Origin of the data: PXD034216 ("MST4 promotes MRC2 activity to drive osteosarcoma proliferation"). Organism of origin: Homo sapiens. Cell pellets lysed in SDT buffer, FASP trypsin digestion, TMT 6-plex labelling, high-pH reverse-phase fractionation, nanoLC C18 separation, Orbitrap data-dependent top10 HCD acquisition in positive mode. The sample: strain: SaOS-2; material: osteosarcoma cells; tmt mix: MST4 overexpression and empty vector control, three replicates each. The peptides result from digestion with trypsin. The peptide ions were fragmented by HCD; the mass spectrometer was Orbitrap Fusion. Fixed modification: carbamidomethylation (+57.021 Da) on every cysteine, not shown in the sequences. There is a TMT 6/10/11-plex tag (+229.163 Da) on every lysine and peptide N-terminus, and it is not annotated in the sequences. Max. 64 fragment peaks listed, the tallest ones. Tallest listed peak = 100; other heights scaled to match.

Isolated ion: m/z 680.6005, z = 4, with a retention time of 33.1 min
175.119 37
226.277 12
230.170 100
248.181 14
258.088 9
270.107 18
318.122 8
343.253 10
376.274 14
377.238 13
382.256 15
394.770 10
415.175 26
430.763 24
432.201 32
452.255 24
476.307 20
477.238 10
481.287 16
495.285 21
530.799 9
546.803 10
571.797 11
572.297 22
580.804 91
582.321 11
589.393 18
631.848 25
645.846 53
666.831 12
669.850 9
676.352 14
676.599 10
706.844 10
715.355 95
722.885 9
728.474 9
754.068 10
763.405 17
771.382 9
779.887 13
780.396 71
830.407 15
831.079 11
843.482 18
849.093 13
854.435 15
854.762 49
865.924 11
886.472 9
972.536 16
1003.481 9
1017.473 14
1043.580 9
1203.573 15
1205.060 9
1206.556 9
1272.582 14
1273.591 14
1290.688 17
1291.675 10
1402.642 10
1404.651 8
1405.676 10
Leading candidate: FVLRDEATEPGDQENKPCR
ID confidence: firm, 99%
Molecular formula: C110[13C]8H189N31[15N]2O38S
Calculated monoisotopic mass: 2718.3801 Da
Mass error: -2.6 ppm
Matched intensity: 72%
Order not fixed by the main ion series: R4-D5, Q13-E14, N15-K16, P17-C18
Assigned peaks:
175.119 37 y(1)
226.277 12 ?
230.170 100 cleaved tag
248.181 14 ?
258.088 9 ?
270.107 18 internal PGD
318.122 8 y(2)-NH3
343.253 10 ?
376.274 14 ?
377.238 13 b(1)
382.256 15 ?
394.770 10 ?
415.175 26 y(3)-NH3
430.763 24 b(5)++
432.201 32 y(3)
452.255 24 y(5)++
476.307 20 b(2)
477.238 10 y(10)+++
481.287 16 ?
495.285 21 b(6)++
530.799 9 b(7)++
546.803 10 ?
571.797 11 y(7)-H2O++
572.297 22 y(7)-NH3++
580.804 91 y(7)++
582.321 11 ?
589.393 18 b(3)
631.848 25 ?
645.846 53 b(9)++
666.831 12 y(9)++
669.850 9 ?
676.352 14 precursor-NH3++++
676.599 10 precursor-NH3++++ isotope
706.844 10 y(10)-NH3++
715.355 95 y(10)++
722.885 9 b(11)++
728.474 9 b(4)-NH3
754.068 10 ?
763.405 17 b(16)+++
771.382 9 b(12)-H2O++
779.887 13 y(11)++
780.396 71 b(12)++
830.407 15 y(12)++
831.079 11 ?
843.482 18 b(5)-NH3
849.093 13 b(18)+++
854.435 15 ?
854.762 49 ?
865.924 11 y(13)++
886.472 9 y(5)-NH3
972.536 16 b(6)-NH3
1003.481 9 ?
1017.473 14 ?
1043.580 9 b(7)-NH3
1203.573 15 ?
1205.060 9 ?
1206.556 9 ?
1272.582 14 ?
1273.591 14 ?
1290.688 17 b(9)
1291.675 10 ?
1402.642 10 ?
1404.651 8 ?
1405.676 10 ?